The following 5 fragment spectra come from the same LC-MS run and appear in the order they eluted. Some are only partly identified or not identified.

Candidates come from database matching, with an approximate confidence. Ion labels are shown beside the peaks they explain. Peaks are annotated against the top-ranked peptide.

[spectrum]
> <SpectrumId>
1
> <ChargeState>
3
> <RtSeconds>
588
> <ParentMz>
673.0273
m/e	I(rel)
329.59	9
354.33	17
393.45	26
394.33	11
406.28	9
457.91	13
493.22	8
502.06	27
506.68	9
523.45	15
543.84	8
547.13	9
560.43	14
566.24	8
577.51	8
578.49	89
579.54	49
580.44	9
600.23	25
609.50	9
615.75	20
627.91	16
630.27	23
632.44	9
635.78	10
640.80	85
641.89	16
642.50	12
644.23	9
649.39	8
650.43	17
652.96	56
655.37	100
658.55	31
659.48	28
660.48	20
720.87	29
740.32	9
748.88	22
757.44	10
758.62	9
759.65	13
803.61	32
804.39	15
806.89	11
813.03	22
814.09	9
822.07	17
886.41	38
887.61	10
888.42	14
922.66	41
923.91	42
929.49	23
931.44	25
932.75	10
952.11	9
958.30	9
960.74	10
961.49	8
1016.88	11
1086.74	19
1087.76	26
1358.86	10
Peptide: no reliable match
Precursor neutral mass: 2016.060 Da

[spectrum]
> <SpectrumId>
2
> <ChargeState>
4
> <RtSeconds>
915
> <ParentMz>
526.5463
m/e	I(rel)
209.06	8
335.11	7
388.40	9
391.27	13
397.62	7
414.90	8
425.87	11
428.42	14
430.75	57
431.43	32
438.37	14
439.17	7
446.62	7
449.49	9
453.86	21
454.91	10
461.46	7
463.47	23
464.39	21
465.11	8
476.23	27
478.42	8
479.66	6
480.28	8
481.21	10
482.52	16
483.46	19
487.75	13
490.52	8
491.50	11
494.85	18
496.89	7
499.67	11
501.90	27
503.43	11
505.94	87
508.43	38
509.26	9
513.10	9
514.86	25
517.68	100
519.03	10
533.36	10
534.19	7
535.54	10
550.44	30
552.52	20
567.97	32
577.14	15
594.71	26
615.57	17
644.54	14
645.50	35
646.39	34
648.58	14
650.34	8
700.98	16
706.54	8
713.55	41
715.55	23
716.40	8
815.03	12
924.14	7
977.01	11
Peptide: no confident match
Precursor neutral mass: 2102.156 Da

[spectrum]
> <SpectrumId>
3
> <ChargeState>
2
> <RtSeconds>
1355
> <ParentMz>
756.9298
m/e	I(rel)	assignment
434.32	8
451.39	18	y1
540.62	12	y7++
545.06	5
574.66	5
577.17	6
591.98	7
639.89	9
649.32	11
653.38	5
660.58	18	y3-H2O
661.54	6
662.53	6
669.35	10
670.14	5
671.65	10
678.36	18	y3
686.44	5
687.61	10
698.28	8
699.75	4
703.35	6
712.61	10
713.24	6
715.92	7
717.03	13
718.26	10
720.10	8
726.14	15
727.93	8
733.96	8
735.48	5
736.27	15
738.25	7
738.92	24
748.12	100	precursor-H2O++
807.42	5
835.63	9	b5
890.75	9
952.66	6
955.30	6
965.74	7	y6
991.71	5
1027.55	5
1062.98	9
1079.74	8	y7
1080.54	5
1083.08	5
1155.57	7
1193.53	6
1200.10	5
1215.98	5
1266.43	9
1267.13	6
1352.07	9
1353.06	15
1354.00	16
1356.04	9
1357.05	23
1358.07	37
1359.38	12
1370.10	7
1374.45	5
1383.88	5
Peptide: [+304.2071]-ENGTENLK[+304.2071] (45%)
Precursor neutral mass: 1511.845 Da

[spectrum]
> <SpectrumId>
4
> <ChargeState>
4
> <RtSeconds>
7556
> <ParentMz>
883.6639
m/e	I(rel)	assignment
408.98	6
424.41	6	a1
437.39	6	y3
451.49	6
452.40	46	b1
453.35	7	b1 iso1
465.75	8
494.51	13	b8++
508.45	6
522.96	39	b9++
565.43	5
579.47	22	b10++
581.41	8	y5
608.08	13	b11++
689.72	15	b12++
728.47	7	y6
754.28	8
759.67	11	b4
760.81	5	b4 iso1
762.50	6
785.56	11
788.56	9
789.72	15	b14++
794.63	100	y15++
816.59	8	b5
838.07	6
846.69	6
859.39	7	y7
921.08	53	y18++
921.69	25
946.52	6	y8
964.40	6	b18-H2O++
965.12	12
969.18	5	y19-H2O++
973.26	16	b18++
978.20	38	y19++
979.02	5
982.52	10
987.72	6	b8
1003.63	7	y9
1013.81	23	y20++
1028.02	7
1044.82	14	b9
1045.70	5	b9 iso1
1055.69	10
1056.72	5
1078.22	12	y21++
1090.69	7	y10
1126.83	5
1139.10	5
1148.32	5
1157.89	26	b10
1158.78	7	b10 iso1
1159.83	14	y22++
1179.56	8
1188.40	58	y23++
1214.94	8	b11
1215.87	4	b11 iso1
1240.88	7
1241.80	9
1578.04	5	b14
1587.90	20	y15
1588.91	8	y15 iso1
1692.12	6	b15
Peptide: [+304.2071]-FPPLGGGGGIGYEANPGVPPATMSGSMM[+15.9949]GSDM[+15.9949]R (50%) or [+304.2071]-FPPLGGGGGIGYEANPGVPPATMSGSM[+15.9949]M[+15.9949]GSDMR (35%) or [+304.2071]-FPPLGGGGGIGYEANPGVPPATMSGSM[+15.9949]MGSDM[+15.9949]R (15%)
Precursor neutral mass: 3530.626 Da

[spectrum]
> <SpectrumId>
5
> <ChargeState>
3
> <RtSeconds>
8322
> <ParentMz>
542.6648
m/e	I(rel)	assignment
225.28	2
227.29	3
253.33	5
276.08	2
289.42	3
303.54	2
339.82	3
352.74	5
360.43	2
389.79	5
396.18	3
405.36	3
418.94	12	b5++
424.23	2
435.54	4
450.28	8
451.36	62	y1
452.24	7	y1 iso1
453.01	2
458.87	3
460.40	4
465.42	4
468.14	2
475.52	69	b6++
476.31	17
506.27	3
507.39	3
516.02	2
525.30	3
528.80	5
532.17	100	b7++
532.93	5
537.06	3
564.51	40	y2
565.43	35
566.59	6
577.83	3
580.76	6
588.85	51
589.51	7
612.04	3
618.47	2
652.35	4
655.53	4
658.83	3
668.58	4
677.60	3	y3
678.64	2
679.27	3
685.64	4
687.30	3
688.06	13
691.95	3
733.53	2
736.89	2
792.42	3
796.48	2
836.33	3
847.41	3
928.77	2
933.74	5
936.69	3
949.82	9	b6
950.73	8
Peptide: [+304.2071]-DVMDALILK[+304.2071] (35%)
Precursor neutral mass: 1624.973 Da

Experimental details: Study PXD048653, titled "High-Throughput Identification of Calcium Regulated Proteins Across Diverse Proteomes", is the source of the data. Derived from Homo sapiens. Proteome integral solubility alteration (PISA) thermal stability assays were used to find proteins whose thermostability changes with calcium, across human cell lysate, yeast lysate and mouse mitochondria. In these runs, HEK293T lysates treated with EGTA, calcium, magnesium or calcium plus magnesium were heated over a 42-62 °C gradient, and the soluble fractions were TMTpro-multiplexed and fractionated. HEK293T lysate mixed with EGTA, CaCl2, MgCl2 or both, heated 42-62 °C, soluble fraction collected; reduced, alkylated, SP3 cleanup, LysC/trypsin digestion, TMTpro labelling, fractionation; Orbitrap Eclipse LC-MS/MS. Sample conditions: strain: HEK293T; material: cell lysate, soluble fraction after heating; treatment: thermal gradient 42-62 °C (PISA). The proteins underwent trypsin digestion. Precursors were fragmented using CID; instrument: Orbitrap Eclipse. Fragment tolerance: 0.5 m/z.